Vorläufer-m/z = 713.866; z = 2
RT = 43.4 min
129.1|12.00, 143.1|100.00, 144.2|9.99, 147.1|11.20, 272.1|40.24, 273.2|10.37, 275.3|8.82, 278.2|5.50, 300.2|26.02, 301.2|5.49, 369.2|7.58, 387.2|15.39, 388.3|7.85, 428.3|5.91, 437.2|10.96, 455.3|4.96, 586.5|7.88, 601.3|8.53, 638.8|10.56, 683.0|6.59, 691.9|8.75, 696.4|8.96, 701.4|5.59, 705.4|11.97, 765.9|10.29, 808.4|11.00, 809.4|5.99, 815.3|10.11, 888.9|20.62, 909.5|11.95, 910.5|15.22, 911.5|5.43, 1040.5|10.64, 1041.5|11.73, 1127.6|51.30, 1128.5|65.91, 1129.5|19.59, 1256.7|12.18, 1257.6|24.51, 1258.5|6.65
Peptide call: [Carbamidomethyl]-LESMTYEQLKK, fairly high, 85%
Theoretical neutral mass: 1425.7174 Da; Intensity explained: 54%; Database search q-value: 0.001
Fragment annotation: 129.1 (y1-H2O), 143.1 (a1), 147.1 (y1), 272.1 (a2), 275.3 (y2), 300.2 (b2), 369.2 (b3-H2O), 387.2 (b3), 388.3 (y3), 455.3 (y7(2+)), 601.3 (b5-H2O), 808.4 (y6), 809.4 (y6 13C), 909.5 (y7), 1040.5 (y8), 1127.6 (y9), 1256.7 (y10)

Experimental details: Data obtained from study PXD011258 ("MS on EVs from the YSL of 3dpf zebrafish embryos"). Sample: Danio rerio. Experimental condition: material: extracellular vesicles. Proteins were digested with trypsin. Instrument = LTQ Orbitrap; fragmentation = HCD. Fragment masses are of low resolution, good to about 0.5 m/z.